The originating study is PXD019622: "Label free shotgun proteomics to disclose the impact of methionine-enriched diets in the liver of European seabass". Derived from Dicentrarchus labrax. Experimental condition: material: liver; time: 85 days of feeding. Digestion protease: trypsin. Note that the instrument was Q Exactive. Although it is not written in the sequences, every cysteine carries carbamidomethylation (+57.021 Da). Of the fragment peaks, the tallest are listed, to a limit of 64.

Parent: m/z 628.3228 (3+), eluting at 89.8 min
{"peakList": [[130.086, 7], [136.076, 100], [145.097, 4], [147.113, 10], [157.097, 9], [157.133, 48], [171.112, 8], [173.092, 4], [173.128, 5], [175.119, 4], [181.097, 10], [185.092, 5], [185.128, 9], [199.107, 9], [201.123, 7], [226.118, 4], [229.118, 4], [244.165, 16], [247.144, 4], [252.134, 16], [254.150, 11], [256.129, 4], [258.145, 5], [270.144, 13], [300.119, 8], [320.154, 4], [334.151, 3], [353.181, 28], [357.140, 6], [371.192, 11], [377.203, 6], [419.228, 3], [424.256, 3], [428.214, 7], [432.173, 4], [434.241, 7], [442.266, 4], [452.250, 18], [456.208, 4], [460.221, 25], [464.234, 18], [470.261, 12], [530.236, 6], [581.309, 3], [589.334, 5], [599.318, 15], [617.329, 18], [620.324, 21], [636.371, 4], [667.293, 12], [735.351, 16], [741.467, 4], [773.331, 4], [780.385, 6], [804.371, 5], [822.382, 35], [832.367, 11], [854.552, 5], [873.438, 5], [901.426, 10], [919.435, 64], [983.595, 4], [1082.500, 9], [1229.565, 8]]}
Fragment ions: y1-NH3+ at 130.086 | immonium Y at 136.076 | int TA-CO at 145.097 | y1+ at 147.113 | int GV at 157.097 | a2+ at 157.133 | int PT-CO at 171.112 | int TA at 173.092 | int TV-CO at 173.128 | int PT-H2O at 181.097 | int PS at 185.092 | b2+ at 185.128 | int PT at 199.107 | int TV at 201.123 | int VF at 247.144 | int PTA-H2O at 252.134 | y2-H2O+ at 258.145 | int PTA at 270.144 | int PSD at 300.119 | int PSDG at 357.140 | int PTAT at 371.192 | y3+ at 377.203 | int ATVF at 419.228 | int PSDGV at 456.208 | y9++ at 460.221 | y4+ at 464.234 | int PTATV at 470.261 | int PTATVF at 617.329 | y6+ at 620.324 | b7-H2O+ at 636.371 | y7+ at 735.351 | y8-H2O+ at 804.371 | y8+ at 822.382 | y9-H2O+ at 901.426 | y9+ at 919.435 | y10+ at 1082.500 | y11+ at 1229.565
Likeliest peptide: AIPTATVFYPSDGVSTEK 90%
Calculated mass: 1881.9360 Da | Share of listed intensity explained: 74% | Bond coverage: 10 of 17 | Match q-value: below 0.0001 | Observed mass: 1881.947 Da | Residues whose order the peaks leave open: A1-I2, P3-V7, G13-V14, T16-E17